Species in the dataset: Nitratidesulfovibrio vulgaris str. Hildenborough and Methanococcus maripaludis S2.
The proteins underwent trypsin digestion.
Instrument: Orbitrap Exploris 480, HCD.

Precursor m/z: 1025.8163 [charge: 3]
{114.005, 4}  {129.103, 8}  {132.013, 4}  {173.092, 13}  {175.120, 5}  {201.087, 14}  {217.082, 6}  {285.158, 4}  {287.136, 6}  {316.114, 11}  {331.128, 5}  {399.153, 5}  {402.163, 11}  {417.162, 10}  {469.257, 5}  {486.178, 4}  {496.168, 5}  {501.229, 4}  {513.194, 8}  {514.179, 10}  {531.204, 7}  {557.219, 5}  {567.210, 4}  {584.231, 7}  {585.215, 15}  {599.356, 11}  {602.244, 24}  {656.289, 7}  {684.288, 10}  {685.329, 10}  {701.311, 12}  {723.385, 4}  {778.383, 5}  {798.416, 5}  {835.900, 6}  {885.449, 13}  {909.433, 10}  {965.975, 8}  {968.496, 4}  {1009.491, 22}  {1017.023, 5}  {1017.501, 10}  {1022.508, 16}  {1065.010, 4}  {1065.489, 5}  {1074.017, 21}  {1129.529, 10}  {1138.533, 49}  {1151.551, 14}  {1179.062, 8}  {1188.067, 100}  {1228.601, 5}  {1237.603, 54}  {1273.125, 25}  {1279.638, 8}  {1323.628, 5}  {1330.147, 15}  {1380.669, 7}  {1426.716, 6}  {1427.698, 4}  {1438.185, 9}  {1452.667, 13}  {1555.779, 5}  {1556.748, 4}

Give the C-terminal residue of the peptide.
The residue is arginine (R).

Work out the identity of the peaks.
y19++: 1188.067
y20++: 1237.603
y18++: 1138.533
y21++: 1273.125
b6: 602.244
y16++: 1009.491
y17++: 1074.017
y8: 1022.508
b6-NH3: 585.215
y22++: 1330.147
y9: 1151.551
b2: 201.087
a2: 173.092
y7: 885.449
b7: 701.311
internal DTNA: 402.163
b3: 316.114
y14++: 909.433
b7-NH3: 684.288
b4: 417.162
b5-NH3: 514.179
y18-H2O++: 1129.529
y5: 685.329
y24++: 1438.185
y10: 1279.638
b5-H2O: 513.194
y19-H2O++: 1179.062
y15++: 965.975
b5: 531.204
b6-H2O: 584.231
y23++: 1380.669
y13++: 835.900
y11: 1426.716
internal TNA: 287.136
internal DT: 217.082
y12++: 778.383
y20-H2O++: 1228.601
y1: 175.120
y6: 798.416
internal DTN: 331.128
b4-H2O: 399.153
y3: 469.257
y17-NH3++: 1065.489
internal NAV: 285.158
y17-H2O++: 1065.010

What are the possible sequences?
{"AEDTNAVVEESLFDEFKEHSISEFFR": "99%"}